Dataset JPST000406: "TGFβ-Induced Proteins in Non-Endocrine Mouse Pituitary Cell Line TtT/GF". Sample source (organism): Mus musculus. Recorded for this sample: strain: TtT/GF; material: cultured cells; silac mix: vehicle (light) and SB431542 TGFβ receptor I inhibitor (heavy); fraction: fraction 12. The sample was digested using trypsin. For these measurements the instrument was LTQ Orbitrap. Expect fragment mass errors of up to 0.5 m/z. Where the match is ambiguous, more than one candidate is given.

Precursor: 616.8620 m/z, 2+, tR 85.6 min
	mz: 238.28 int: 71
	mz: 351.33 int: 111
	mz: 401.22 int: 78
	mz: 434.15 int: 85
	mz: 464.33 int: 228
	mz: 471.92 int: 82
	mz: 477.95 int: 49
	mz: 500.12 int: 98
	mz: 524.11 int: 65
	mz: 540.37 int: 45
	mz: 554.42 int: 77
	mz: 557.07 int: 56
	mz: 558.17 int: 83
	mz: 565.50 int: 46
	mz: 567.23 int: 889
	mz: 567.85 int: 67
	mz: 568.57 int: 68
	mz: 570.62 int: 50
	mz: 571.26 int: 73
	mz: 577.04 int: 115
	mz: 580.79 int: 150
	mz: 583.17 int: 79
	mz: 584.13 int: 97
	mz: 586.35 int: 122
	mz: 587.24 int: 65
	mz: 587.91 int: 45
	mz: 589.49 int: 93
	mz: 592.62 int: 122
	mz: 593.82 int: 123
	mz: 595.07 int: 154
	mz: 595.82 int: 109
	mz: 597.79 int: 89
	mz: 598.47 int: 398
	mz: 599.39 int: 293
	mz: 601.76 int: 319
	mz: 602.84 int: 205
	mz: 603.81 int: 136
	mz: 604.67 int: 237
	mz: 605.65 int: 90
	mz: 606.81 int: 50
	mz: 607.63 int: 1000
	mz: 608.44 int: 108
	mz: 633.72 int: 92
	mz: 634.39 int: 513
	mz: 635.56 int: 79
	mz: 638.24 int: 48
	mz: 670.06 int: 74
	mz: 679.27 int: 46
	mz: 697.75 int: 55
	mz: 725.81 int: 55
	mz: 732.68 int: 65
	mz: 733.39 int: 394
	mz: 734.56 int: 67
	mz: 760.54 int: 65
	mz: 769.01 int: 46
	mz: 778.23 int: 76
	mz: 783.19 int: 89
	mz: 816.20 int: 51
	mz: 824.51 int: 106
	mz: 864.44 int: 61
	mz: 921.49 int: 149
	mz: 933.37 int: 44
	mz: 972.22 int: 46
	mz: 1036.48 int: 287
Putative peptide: VPDGMVGLIIGR(+6)
Confidence in the match: 99%
Calculated monoisotopic mass: 1231.7054 Da; Share of listed intensity explained: 42%; Observed mass: 1231.709 Da
Ion assignments:
464.33 y4
500.12 b5
567.23 y11++
571.26 a6
607.63 p-H2O++
634.39 y6
635.56 y6 M+1
638.24 b7-H2O
733.39 y7
734.56 y7 M+1
921.49 y9
1036.48 y10